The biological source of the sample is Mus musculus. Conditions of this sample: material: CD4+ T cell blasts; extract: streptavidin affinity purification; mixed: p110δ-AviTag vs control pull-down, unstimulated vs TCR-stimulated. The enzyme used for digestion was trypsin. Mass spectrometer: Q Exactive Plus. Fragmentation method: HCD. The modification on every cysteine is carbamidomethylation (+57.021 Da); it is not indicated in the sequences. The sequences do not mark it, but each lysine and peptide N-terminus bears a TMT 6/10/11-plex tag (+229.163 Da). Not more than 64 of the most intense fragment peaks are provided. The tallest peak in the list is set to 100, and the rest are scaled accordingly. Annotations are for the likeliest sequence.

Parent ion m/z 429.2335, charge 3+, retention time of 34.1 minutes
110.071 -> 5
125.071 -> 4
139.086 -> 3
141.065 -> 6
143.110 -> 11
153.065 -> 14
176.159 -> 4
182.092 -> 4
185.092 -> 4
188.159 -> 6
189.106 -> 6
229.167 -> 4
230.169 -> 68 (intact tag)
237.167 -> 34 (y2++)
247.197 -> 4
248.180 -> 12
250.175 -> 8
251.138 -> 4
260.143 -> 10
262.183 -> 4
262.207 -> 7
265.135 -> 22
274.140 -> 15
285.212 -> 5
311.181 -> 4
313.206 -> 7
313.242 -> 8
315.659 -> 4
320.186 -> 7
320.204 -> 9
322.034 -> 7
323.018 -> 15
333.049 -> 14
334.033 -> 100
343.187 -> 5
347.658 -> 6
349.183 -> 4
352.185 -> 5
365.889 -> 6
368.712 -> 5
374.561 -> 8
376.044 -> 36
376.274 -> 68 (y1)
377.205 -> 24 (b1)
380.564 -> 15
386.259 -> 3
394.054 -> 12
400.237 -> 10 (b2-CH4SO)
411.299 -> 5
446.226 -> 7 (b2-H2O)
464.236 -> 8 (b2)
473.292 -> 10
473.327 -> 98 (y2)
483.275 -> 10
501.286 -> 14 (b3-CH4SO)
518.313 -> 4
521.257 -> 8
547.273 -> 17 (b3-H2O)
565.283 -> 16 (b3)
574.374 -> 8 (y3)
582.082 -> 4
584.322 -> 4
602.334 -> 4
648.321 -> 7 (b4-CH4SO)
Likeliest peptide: M[+15.9949]STM[+15.9949]TPK
Assignment confidence: 99%
Monoisotopic mass: 1284.6823 Da | Precursor mass error: -2.9 ppm | Share of listed intensity explained: 44% | Bond coverage: 6 of 6 | Order not fixed by the main ion series: none